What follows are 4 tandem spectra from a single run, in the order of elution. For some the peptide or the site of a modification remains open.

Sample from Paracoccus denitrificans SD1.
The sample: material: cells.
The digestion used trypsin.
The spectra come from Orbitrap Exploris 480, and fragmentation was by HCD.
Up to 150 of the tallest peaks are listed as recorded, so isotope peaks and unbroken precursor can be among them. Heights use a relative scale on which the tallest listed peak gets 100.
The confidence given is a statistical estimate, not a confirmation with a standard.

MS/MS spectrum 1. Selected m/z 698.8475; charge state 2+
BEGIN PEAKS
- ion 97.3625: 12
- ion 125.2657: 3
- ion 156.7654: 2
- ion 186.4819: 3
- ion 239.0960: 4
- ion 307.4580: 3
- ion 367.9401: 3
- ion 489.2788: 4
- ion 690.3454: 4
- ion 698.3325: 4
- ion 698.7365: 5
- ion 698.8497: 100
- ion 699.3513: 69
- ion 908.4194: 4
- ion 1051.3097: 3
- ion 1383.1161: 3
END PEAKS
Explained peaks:
m/z 489.2788: y(4)
m/z 690.3454: precursor-NH3^2
m/z 698.8497: precursor^2
m/z 699.3513: precursor^2 13C
m/z 908.4194: b(9)
Peptide candidates:
1. GANRPEAPDQSVR (about even, 60%)
2. something unlisted (about even, 40%)

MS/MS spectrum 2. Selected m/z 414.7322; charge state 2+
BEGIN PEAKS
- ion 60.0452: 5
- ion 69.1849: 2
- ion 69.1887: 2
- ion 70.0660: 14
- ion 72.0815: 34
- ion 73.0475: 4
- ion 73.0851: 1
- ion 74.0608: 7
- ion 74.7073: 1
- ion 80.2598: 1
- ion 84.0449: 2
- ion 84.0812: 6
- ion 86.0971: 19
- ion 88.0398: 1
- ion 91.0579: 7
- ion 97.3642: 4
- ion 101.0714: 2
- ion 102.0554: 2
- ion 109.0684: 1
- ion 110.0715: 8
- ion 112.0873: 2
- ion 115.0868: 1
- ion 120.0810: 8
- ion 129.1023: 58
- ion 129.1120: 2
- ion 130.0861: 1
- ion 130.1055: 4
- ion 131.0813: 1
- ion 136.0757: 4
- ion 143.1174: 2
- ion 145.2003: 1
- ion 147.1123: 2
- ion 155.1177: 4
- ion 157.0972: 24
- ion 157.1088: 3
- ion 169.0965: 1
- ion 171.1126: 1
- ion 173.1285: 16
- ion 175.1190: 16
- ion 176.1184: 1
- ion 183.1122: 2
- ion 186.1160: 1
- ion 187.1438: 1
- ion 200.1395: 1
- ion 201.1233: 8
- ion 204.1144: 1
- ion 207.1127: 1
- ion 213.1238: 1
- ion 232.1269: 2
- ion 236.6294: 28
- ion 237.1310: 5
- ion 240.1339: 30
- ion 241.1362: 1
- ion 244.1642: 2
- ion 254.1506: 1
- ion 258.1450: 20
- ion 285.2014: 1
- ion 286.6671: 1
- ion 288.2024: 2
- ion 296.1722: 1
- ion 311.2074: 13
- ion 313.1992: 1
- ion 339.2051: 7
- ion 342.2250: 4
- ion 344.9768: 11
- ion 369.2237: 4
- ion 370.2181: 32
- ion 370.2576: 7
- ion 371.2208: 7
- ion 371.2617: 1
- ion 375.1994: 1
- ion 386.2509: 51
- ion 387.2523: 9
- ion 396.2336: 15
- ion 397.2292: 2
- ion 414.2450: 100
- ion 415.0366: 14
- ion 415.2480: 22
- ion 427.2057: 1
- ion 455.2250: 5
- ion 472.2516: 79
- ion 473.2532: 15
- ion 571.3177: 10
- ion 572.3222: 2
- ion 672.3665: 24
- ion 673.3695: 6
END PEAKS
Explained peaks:
m/z 70.0660: immonium P
m/z 72.0815: immonium V
m/z 73.0851: immonium V 13C
m/z 74.0608: immonium T
m/z 84.0449: immonium E-H2O
m/z 102.0554: immonium E
m/z 112.0873: immonium R-NH3
m/z 129.1023: a(2)
m/z 129.1120: immonium R
m/z 130.1055: a(2) 13C
m/z 157.0972: b(2)
m/z 157.1088: y(1)-H2O
m/z 169.0965: int. PA
m/z 173.1285: int. VT-CO
m/z 175.1190: y(1)
m/z 183.1122: int. VT-H2O
m/z 201.1233: int. VT
m/z 236.6294: y(4)^2
m/z 237.1310: y(4)^2 13C
m/z 240.1339: b(3)-H2O
m/z 241.1362: b(3)-H2O 13C
m/z 258.1450: b(3)
m/z 339.2051: b(4)-H2O
m/z 375.1994: y(3)
m/z 455.2250: y(4)-NH3
m/z 472.2516: y(4)
m/z 473.2532: y(4) 13C
m/z 571.3177: y(5)
m/z 572.3222: y(5) 13C
m/z 672.3665: y(6)
m/z 673.3695: y(6) 13C
Peptide candidates:
1. GVTVPAER (almost certain, 99%)
Protein match: 3-phosphoshikimate 1-carboxyvinyltransferase (aroA, A1B474)
Residues: 313-320

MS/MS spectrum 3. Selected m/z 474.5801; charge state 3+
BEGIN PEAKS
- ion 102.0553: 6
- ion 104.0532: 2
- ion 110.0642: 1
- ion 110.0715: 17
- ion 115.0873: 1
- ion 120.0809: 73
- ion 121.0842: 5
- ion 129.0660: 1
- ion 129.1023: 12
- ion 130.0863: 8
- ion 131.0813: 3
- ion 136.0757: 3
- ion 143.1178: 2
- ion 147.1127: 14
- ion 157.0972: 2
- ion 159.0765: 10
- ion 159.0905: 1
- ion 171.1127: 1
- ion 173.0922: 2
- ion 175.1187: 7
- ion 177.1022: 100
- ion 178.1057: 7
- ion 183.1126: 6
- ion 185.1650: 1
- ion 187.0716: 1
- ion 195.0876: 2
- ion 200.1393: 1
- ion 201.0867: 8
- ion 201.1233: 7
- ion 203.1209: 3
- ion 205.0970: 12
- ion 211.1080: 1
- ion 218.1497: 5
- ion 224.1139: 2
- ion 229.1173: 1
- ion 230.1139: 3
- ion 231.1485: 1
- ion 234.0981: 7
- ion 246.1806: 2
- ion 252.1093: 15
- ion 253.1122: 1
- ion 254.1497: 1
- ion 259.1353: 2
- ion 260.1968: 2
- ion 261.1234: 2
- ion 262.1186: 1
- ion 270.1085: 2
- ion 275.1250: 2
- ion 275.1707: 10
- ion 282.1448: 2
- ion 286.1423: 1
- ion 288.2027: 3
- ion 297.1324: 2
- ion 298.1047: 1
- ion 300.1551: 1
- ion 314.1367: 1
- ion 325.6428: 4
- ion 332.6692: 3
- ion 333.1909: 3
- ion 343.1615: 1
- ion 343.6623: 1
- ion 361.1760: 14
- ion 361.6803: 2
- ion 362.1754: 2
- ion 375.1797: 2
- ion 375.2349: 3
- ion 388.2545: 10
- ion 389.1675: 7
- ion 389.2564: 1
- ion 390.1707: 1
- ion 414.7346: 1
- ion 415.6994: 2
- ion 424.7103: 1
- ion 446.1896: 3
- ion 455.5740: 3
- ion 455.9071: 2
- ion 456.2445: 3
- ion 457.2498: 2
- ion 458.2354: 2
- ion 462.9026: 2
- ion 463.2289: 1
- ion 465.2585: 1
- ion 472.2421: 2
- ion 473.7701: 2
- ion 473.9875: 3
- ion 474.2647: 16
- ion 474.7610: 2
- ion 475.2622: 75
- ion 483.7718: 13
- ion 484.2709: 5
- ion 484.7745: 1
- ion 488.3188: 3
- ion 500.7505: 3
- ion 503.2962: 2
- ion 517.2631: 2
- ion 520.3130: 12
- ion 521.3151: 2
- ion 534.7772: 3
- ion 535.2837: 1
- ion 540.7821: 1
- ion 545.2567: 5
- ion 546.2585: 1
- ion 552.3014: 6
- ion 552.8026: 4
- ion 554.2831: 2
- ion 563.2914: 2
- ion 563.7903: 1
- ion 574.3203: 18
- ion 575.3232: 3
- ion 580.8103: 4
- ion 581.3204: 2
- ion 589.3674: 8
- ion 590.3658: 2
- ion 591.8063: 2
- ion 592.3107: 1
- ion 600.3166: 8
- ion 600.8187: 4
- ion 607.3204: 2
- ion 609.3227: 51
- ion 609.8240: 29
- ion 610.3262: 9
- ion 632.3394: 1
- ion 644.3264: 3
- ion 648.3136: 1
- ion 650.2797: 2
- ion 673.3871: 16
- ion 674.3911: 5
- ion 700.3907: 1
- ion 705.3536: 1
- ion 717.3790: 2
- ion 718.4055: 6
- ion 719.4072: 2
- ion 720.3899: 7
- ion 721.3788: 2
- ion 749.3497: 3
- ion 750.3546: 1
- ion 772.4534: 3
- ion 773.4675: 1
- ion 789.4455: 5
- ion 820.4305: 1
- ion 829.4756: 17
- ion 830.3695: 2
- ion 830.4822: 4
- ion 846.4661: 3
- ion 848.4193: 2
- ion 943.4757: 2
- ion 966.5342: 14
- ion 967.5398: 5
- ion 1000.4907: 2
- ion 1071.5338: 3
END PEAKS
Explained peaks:
m/z 102.0553: immonium E
m/z 110.0715: immonium H
m/z 120.0809: immonium F
m/z 121.0842: immonium F 13C
m/z 129.0660: int. GA
m/z 129.1023: y(1)-H2O
m/z 130.0863: y(1)-NH3
m/z 143.1178: int. LG-CO
m/z 147.1127: y(1)
m/z 157.0972: int. GV
m/z 159.0765: int. GE-CO
m/z 171.1127: int. LG
m/z 177.1022: a(2)
m/z 178.1057: a(2) 13C
m/z 187.0716: int. GE
m/z 195.0876: int. GH
m/z 200.1393: y(2)-H2O
m/z 201.1233: y(2)-NH3
m/z 205.0970: b(2)
m/z 218.1497: y(2)
m/z 252.1093: int. GGH
m/z 253.1122: int. GGH 13C
m/z 262.1186: b(3)
m/z 275.1250: int. HH
m/z 275.1707: y(3)
m/z 282.1448: int. GEL-H2O
m/z 297.1324: b(6)^2
m/z 300.1551: int. GEL
m/z 325.6428: b(7)^2
m/z 375.1797: b(8)^2
m/z 388.2545: y(4)
m/z 389.1675: int. GGHH
m/z 389.2564: y(4) 13C
m/z 390.1707: int. GGHH 13C
m/z 424.7103: b(9)^2
m/z 455.5740: y(14)^3
m/z 455.9071: y(14)^3 13C
m/z 456.2445: y(14)^3 13C2
m/z 483.7718: y(10)^2
m/z 484.2709: y(10)^2 13C
m/z 484.7745: y(10)^2 13C2
m/z 552.3014: y(11)^2
m/z 552.8026: y(11)^2 13C
m/z 574.3203: y(6)
m/z 575.3232: y(6) 13C
m/z 580.8103: y(12)^2
m/z 600.3166: y(13)-H2O^2
m/z 600.8187: y(13)-H2O^2 13C
m/z 609.3227: y(13)^2
m/z 609.8240: y(13)^2 13C
m/z 610.3262: y(13)^2 13C2
m/z 650.2797: b(7)
m/z 673.3871: y(7)
m/z 674.3911: y(7) 13C
m/z 749.3497: b(8)
m/z 750.3546: b(8) 13C
m/z 772.4534: y(8)
m/z 829.4756: y(9)
m/z 830.4822: y(9) 13C
m/z 848.4193: b(9)
m/z 966.5342: y(10)
m/z 967.5398: y(10) 13C
Peptide candidates:
1. GFGGHHGVVGELGAK (almost certain, 99%)
Protein match: MltA-interacting MipA family protein (Pden_1748, A1B2V1)
Residues: 121-135

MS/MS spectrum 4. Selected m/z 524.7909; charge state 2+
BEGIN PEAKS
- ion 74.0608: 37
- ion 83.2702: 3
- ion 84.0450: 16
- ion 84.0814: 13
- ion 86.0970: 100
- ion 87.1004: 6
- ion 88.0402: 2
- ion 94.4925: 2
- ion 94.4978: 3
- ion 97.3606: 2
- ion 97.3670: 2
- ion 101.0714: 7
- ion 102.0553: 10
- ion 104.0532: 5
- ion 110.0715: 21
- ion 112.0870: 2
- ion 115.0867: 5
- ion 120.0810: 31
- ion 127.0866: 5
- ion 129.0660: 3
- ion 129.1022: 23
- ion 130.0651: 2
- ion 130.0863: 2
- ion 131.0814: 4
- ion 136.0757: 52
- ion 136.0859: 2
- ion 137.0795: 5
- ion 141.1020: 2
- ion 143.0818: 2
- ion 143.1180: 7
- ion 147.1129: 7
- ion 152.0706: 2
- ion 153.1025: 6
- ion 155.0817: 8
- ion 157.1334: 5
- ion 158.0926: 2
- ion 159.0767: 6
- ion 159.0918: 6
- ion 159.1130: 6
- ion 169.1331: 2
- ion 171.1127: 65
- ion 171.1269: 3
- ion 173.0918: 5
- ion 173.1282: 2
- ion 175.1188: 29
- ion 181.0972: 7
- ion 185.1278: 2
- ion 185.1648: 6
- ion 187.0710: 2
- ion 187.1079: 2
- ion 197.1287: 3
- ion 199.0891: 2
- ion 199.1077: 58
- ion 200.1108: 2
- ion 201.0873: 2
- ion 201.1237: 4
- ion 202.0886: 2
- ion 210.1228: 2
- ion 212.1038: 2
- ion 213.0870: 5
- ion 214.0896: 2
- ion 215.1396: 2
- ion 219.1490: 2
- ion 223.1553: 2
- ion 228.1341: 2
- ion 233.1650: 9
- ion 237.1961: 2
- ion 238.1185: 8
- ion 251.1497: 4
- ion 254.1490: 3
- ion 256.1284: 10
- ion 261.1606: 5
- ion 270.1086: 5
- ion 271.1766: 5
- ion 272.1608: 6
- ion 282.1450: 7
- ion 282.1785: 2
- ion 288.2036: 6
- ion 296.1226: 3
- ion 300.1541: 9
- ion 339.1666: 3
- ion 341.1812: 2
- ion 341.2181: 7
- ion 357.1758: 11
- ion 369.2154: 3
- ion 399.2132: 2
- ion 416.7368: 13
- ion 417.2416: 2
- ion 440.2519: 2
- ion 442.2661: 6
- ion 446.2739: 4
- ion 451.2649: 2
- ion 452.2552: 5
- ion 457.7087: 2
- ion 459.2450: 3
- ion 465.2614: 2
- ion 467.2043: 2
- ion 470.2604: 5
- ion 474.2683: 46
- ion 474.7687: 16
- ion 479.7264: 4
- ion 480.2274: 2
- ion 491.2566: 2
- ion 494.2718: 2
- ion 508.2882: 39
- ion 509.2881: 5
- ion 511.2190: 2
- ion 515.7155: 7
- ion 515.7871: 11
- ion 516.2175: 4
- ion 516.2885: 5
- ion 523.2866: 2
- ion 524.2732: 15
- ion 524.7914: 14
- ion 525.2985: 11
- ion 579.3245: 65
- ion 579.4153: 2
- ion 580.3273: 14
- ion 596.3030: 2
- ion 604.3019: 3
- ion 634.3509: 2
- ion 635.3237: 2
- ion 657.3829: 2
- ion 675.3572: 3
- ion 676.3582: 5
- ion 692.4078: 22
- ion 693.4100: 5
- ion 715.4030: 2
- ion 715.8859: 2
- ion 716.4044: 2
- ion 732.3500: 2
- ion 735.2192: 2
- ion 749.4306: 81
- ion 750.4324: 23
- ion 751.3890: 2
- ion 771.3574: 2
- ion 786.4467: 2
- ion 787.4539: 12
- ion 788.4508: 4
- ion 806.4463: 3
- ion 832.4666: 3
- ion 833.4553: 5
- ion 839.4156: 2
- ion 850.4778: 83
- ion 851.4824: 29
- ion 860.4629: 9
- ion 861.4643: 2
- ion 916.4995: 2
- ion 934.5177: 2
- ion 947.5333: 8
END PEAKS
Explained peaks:
m/z 74.0608: a(1)
m/z 86.0970: immonium L/I
m/z 87.1004: immonium L/I 13C
m/z 101.0714: int. AG-CO
m/z 112.0870: immonium R-NH3
m/z 129.0660: int. AG
m/z 131.0814: int. TG-CO
m/z 136.0757: immonium Y
m/z 137.0795: immonium Y 13C
m/z 157.1334: int. LA-CO
m/z 158.0926: y(1)-NH3
m/z 159.0767: int. TG
m/z 171.1127: a(2)
m/z 175.1188: y(1)
m/z 181.0972: b(2)-H2O
m/z 185.1278: int. LA
m/z 199.1077: b(2)
m/z 200.1108: b(2) 13C
m/z 238.1185: int. PTG-H2O
m/z 256.1284: int. PTG
m/z 271.1766: y(2)-NH3
m/z 272.1608: a(3)
m/z 282.1450: b(3)-H2O
m/z 288.2036: y(2)
m/z 300.1541: b(3)
m/z 339.1666: b(4)-H2O
m/z 357.1758: b(4)
m/z 369.2154: int. PTGL
m/z 416.7368: y(8)-H2O^2
m/z 417.2416: y(8)-H2O^2 13C
m/z 440.2519: int. PTGLA
m/z 442.2661: a(5)
m/z 451.2649: y(3)
m/z 452.2552: b(5)-H2O
m/z 465.2614: y(9)-H2O^2
m/z 470.2604: b(5)
m/z 474.2683: y(9)^2
m/z 474.7687: y(9)^2 13C
m/z 491.2566: y(4)-NH3
m/z 508.2882: y(4)
m/z 509.2881: y(4) 13C
m/z 515.7871: precursor-H2O^2
m/z 516.2885: precursor-H2O^2 13C
m/z 524.7914: precursor^2
m/z 579.3245: y(5)
m/z 580.3273: y(5) 13C
m/z 692.4078: y(6)
m/z 693.4100: y(6) 13C
m/z 749.4306: y(7)
m/z 750.4324: y(7) 13C
m/z 832.4666: y(8)-H2O
m/z 833.4553: y(8)-NH3
m/z 850.4778: y(8)
m/z 851.4824: y(8) 13C
m/z 947.5333: y(9)
Peptide candidates:
1. TPTGLAGYLR (almost certain, 99%)
Protein match: Nicotinamidase (Pden_0851, A1B0B9)
Residues: 126-135